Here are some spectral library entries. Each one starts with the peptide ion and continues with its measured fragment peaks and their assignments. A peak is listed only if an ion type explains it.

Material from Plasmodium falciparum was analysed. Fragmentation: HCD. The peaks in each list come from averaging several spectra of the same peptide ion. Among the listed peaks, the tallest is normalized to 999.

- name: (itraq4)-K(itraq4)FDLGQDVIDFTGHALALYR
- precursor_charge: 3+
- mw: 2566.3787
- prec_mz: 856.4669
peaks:
Masse 110.071, Int. 164 "imm H"
Masse 136.075, Int. 230 "imm Y"
Masse 145.108, Int. 72 "tag ion"
Masse 209.103, Int. 31 "internal HA"
Masse 229.119, Int. 39 "internal DL"
Masse 338.182, Int. 34 "y2+"
Masse 340.205, Int. 142 "b3++"
Masse 422.249, Int. 46 "y7++"
Masse 425.257, Int. 32 "b5++"
Masse 451.266, Int. 46 "y3+"
Masse 489.287, Int. 91 "b6++"
Masse 501.280, Int. 44 "y9++"
Masse 522.305, Int. 92 "y4+"
Masse 538.288, Int. 39 "b7-NH3++"
Masse 546.800, Int. 999 "b7++"
Masse 574.813, Int. 30 "y10++"
Masse 596.336, Int. 174 "b8++"
Masse 635.390, Int. 139 "y5+"
Masse 679.402, Int. 188 "b3+"
Masse 706.425, Int. 199 "y6+"
Masse 710.391, Int. 150 "b10++"
Masse 792.488, Int. 40 "b4+"
Masse 843.483, Int. 67 "y7+"
Masse 849.509, Int. 23 "b5+"
Masse 850.796, Int. 31 "precursor-NH3+++"
Masse 900.505, Int. 177 "y8+"
Masse 931.491, Int. 30 "b14++"
Masse 1001.555, Int. 101 "y9+"
Masse 1092.595, Int. 89 "b7+"
Masse 1263.648, Int. 83 "y11+"
Chance of being right: 99%

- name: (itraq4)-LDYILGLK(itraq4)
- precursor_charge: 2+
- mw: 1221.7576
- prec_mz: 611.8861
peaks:
Masse 136.076, Int. 103 "imm Y"
Masse 145.108, Int. 155 "tag ion"
Masse 258.193, Int. 40 "b1+"
Masse 291.215, Int. 999 "y1+"
Masse 373.220, Int. 518 "b2+"
Masse 386.288, Int. 48 "y2-H2O+"
Masse 404.299, Int. 290 "y2+"
Masse 461.320, Int. 804 "y3+"
Masse 508.289, Int. 198 "a3+"
Masse 536.284, Int. 472 "b3+"
Masse 574.405, Int. 857 "y4+"
Masse 621.373, Int. 123 "a4+"
Masse 649.370, Int. 272 "b4+"
Masse 687.489, Int. 246 "y5+"
Masse 762.445, Int. 88 "b5+"
Masse 819.477, Int. 72 "b6+"
Masse 850.554, Int. 172 "y6+"
Masse 965.580, Int. 116 "y7+"
Chance of being right: 99%

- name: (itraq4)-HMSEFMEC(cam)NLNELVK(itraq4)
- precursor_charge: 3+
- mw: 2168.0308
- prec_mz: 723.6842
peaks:
Masse 110.071, Int. 121 "imm H"
Masse 145.109, Int. 142 "tag ion"
Masse 291.215, Int. 999 "y1+"
Masse 390.283, Int. 462 "y2+"
Masse 413.208, Int. 59 "b2+"
Masse 503.367, Int. 260 "y3+"
Masse 611.277, Int. 92 "b4-H2O+"
Masse 614.401, Int. 102 "y4-H2O+"
Masse 629.283, Int. 324 "b4+"
Masse 632.409, Int. 151 "y4+"
Masse 746.453, Int. 276 "y5+"
Masse 776.351, Int. 341 "b5+"
Masse 907.388, Int. 119 "b6+"
Masse 1036.438, Int. 85 "b7+"
Chance of being right: 99%